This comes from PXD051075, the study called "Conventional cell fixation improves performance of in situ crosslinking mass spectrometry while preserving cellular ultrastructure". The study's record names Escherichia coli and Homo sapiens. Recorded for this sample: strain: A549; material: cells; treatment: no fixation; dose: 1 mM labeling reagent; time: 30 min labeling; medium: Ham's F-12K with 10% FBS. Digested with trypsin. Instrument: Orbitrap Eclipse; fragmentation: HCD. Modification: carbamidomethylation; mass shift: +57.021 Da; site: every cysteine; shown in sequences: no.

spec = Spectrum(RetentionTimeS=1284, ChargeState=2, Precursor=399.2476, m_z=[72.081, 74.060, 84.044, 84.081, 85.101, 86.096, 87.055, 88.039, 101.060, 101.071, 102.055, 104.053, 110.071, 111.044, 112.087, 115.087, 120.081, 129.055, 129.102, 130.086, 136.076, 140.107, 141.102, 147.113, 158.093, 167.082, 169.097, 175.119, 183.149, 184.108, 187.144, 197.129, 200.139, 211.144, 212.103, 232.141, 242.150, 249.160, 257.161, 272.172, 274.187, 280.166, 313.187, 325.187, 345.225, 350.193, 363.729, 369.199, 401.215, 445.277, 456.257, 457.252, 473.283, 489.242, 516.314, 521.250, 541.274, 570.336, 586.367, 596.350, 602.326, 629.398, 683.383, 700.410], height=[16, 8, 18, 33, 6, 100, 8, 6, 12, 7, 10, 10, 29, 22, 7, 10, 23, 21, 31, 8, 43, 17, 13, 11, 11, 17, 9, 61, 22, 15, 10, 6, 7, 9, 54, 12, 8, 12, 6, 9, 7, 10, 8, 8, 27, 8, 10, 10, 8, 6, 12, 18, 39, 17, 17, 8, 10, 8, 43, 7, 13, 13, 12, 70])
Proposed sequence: APLAGK(+56.03)GK (moderate)
Annotated peaks:
* 147.113 = y1
* 445.277 = y4
* 516.314 = y5
* 629.398 = y6
* 363.729 = y7 2+
* 169.097 = b2
* 129.102 = y1-H2O
* 130.086 = y1-NH3
* 141.102 = a2
* 84.081 = Imm-K-NH3
* 86.096 = Imm-L/I